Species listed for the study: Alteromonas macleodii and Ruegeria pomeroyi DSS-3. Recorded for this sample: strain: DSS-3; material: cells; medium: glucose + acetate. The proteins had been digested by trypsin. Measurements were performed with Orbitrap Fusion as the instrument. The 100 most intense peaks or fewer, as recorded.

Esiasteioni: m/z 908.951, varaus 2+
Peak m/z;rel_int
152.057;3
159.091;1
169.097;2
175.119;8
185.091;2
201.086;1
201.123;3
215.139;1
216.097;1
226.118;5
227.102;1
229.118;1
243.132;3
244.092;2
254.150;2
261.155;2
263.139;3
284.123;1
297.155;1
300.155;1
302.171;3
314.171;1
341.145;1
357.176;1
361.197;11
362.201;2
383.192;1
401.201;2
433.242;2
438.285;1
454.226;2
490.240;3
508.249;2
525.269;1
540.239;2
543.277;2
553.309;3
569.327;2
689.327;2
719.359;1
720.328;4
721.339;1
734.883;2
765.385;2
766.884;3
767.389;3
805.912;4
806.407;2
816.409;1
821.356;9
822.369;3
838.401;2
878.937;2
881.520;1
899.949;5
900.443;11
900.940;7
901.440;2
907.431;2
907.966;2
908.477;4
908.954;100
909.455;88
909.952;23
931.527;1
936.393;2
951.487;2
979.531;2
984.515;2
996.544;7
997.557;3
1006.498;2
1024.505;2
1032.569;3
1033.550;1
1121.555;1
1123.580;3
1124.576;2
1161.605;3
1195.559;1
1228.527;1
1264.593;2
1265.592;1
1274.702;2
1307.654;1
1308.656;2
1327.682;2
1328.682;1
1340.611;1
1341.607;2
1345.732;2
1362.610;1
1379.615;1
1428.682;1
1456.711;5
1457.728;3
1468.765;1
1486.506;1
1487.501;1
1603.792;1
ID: APIRDSLKDMAEEWR
Certainty: 0.99
Modifications: none | Monoisotopic mass: 1815.8938 Da | Share of listed intensity explained: 69% | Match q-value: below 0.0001 | Organism: Ruegeria pomeroyi
Labelled peaks: 175.119 [y1] | 361.197 [y2] | 490.240 [y3] | 821.356 [y6] | 936.393 [y7] | 1264.593 [y10] | 1379.615 [y11] | 169.097 [b2] | 438.285 [b4] | 553.309 [b5] | 881.520 [b8] | 996.544 [b9] | 1327.682 [b12] | 1456.711 [b13] | 1362.610 [y11-NH3] | 816.409 [y13-NH3++] | 979.531 [b9-NH3] | 899.949 [precursor-H2O++] | 900.443 [precursor-NH3++] | 908.954 [precursor++] | 159.091 [W immonium] | 362.201 [y2 isotope] | 900.940 [precursor-NH3++ isotope] | 901.440 [precursor-NH3++ 2nd isotope] | 909.455 [precursor++ isotope] | 909.952 [precursor++ 2nd isotope] | 1265.592 [y10 isotope] | 1328.682 [b12 isotope]
Looks chimeric with: ASIEAALETGKDVVTANK, 2+, precursor 908.99. Ions: 261.155 [y2] | 401.201 [b4] | 433.242 [y4] | 543.277 [b6] | 1032.569 [y10] | 1161.605 [y11] | 1274.702 [y12] | 1345.732 [y13]